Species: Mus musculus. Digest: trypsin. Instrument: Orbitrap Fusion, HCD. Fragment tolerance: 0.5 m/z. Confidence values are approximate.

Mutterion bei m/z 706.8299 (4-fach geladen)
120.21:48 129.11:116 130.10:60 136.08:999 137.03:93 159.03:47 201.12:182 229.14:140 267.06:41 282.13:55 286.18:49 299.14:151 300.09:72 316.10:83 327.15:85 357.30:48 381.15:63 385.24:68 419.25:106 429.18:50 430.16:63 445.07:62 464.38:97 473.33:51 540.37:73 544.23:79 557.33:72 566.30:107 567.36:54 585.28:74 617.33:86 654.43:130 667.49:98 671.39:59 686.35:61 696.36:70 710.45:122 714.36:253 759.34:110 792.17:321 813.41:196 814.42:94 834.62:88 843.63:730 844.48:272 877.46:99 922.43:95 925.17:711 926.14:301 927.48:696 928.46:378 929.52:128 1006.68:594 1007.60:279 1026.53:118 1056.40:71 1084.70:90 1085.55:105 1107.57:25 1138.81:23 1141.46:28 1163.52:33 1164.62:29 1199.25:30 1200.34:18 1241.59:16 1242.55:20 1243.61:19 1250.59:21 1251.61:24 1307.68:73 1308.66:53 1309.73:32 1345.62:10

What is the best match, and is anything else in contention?
VEAEDLGVYYCFQGSHVPYTFGGGTK
Posterior probability: 99%
Alternatives: none close

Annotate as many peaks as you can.
m/z 136.08: imm Y
m/z 843.63: y16++
m/z 925.17: y17++
m/z 927.48: y9
m/z 1006.68: y18++
m/z 928.46: y9 isotope
m/z 792.17: y15++
m/z 714.36: b7
m/z 813.41: b8
m/z 201.12: a2
m/z 229.14: b2
m/z 654.43: y13++
m/z 1026.53: y10
m/z 129.11: y1-H2O
m/z 759.34: b13++
m/z 566.30: y6
m/z 419.25: y5
m/z 667.49: y7
m/z 464.38: y9++
m/z 814.42: b8 isotope
m/z 1084.70: y20++
m/z 834.62: y16-H2O++
m/z 544.23: b5
m/z 1307.68: y13
m/z 696.36: b7-H2O
m/z 686.35: a7
m/z 282.13: b3-H2O
m/z 567.36: y6 isotope
m/z 1308.66: y13 isotope
m/z 429.18: b4
m/z 120.21: imm F
m/z 1163.52: y11
m/z 1164.62: y11 isotope
m/z 1251.61: b23-H2O++
m/z 1250.59: y12
m/z 1242.55: b11
m/z 1243.61: b11 isotope

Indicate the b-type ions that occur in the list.
b2, b4, b5, b7, b8, b11 and b13.

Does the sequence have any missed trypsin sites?
The peptide contains none.

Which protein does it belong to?
Anti-HIV fusion peptide monocolonal anitbody light chain vFP7.03 (A0A2S0DFH2), residues 83 to 108; the same sequence is also encoded elsewhere (other genes: 4).

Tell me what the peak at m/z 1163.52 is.
At m/z 1163.52: y11, corresponding to the last 11 residues (HVPYTFGGGTK), charge 1+.